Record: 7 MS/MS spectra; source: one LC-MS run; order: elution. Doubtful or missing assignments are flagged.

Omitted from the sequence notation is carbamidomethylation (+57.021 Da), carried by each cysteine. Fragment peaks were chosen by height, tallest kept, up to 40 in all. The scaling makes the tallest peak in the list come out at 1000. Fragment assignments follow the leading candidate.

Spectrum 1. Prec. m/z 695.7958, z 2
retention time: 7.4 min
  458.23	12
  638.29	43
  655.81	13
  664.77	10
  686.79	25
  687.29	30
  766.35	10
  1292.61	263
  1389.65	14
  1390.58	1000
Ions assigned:
458.23: b4
638.29: y11^2
686.79: p-H2O^2
687.29: p-NH3^2
766.35: y7
1390.58: p
Likeliest peptide: DSRVS(ph)TSSQESK - low, 60% / DS(ph)RVSTSSQESK - very low, 10% / DSRVSTSSQES(ph)K - very low, 5% / DSRVSTS(ph)SQESK - very low, 5%
These differ only in where the modification sits.

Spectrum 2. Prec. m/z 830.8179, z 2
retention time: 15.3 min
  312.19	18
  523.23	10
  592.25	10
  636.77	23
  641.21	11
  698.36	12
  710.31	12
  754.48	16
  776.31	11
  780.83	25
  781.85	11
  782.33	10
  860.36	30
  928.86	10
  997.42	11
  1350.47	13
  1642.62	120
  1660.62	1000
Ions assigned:
592.25: y10^2
860.36: y7
997.42: y8
1350.47: y11
1660.62: p
Likeliest peptide: YFS(ph)ADHCSSVDHR - moderate, 80% / Y(ph)FSADHCSSVDHR - very low, 5%
These differ only in where the modification sits.
Protein's organism: Homo sapiens

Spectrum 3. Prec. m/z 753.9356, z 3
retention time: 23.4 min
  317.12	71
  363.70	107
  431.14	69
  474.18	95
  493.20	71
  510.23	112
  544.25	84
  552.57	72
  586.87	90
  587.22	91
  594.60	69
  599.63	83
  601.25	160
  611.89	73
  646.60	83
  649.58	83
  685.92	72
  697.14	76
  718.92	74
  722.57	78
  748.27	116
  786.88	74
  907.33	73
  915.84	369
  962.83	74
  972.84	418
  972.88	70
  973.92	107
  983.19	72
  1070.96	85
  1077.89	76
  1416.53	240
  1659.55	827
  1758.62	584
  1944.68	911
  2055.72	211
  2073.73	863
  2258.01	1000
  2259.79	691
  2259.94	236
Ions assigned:
431.14: b4
493.20: y4-NH3
510.23: y4
601.25: b6
748.27: p-NH3^3
972.84: y15^2
1659.55: y12
1758.62: y13
1944.68: y15
2055.72: y16-H2O
2073.73: y16
2259.79: p
Likeliest peptide: DAEDAVYGRDGY(ph)DY(ph)DGYR - low, 40% / DAEDAVY(ph)GRDGY(ph)DYDGYR - very low, 30% / DAEDAVY(ph)GRDGYDY(ph)DGYR - very low, 15%
These differ only in where the modification sits.
Protein's organism: Homo sapiens

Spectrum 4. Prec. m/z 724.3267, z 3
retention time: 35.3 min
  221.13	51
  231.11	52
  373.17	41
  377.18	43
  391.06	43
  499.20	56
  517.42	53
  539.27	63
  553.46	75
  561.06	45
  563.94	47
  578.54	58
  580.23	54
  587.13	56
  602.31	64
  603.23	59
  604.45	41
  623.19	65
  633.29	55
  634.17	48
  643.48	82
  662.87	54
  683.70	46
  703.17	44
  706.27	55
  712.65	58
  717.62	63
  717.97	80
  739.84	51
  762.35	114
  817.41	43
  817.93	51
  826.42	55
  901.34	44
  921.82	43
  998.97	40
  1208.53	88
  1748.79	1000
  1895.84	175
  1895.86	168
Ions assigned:
762.35: y13^2
998.97: y17^2
1208.53: y10
1748.79: y15
1895.86: y16
Likeliest peptide: SSTFPQTDVLSS(ph)SLEAEHR - very low, 30% / SSTFPQTDVLSSS(ph)LEAEHR - very low, 30% / SSTFPQTDVLS(ph)SSLEAEHR - very low, 25%
These differ only in where the modification sits.
Protein's organism: Homo sapiens

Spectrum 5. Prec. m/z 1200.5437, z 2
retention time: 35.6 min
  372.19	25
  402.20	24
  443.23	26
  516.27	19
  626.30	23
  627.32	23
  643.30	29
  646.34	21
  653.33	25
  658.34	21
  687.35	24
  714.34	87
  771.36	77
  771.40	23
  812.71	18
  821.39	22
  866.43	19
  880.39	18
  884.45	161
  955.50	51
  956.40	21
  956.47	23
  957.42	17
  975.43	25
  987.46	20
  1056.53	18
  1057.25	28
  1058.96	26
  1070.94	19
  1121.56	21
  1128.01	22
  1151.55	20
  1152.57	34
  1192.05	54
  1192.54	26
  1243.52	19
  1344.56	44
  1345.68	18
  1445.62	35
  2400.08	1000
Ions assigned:
372.19: b5
443.23: b6
643.30: b8
714.34: b9
771.36: b10
866.43: b11-H2O
884.45: b11
955.50: b12
956.40: y8
987.46: y9-H3PO4
1056.53: b13
1151.55: p-H3PO4^2
1192.05: p-NH3^2
1243.52: y11
1344.56: y12
1445.62: y13
2400.08: p
Likeliest peptide: AAAASAAEAGIATTGTEDS(ph)DDALLK - high, 85%
Modified residues: phosphorylation on S19; Elemental formula: C95H159N26O44P; Matched intensity: 77%

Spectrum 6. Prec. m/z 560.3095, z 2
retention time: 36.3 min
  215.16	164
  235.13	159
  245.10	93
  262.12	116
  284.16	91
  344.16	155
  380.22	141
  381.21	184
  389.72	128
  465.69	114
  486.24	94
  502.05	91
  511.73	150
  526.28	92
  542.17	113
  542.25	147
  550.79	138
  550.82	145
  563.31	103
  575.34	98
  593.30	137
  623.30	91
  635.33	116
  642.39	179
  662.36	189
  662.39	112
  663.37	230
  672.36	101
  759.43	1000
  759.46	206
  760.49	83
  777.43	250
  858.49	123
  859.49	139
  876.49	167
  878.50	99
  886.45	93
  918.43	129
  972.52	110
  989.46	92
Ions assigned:
245.10: b2-NH3
262.12: b2
284.16: internal PVS
344.16: b3-NH3
380.22: y7^2
526.28: internal PVSLE
563.31: y5
662.36: y6
759.43: y7
858.49: y8
886.45: b8
972.52: y9
Likeliest peptide: FNVPVSLESK - very high, 99%
Modified residues: none; Elemental formula: C51H82N12O16; Matched intensity: 37%; Protein's organism: Homo sapiens

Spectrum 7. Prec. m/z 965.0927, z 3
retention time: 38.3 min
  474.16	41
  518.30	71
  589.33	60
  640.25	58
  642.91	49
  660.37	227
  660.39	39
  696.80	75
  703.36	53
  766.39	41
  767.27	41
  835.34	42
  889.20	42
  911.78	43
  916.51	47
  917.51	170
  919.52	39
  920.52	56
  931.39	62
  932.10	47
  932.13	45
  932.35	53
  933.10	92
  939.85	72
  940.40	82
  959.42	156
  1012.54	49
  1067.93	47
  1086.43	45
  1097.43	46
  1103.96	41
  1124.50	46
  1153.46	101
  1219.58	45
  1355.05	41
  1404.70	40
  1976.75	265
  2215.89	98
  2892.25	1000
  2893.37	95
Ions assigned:
518.30: y6
589.33: y7
660.37: y8
696.80: b14-H3PO4^2
766.39: y17^2
917.51: y11
959.42: p-NH3^3
1067.93: b20^2
1103.96: b22-H3PO4^2
1355.05: y27^2
1976.75: b18
2215.89: b21-H2O
Likeliest peptide: AISVRGDS(ph)EEAS(ph)GAEEEVGTVAAAATAGK - very low, 35% / AIS(ph)VRGDSEEAS(ph)GAEEEVGTVAAAATAGK - very low, 30% / AIS(ph)VRGDS(ph)EEASGAEEEVGTVAAAATAGK - very low, 25%
These differ only in where the modification sits.
Protein's organism: Homo sapiens

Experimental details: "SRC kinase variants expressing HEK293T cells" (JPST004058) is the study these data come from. Species sampled: Homo sapiens. Experimental condition: strain: HEK293T; material: cell lysate; extract: TiO2 phosphopeptide enrichment. The digestion used trypsin.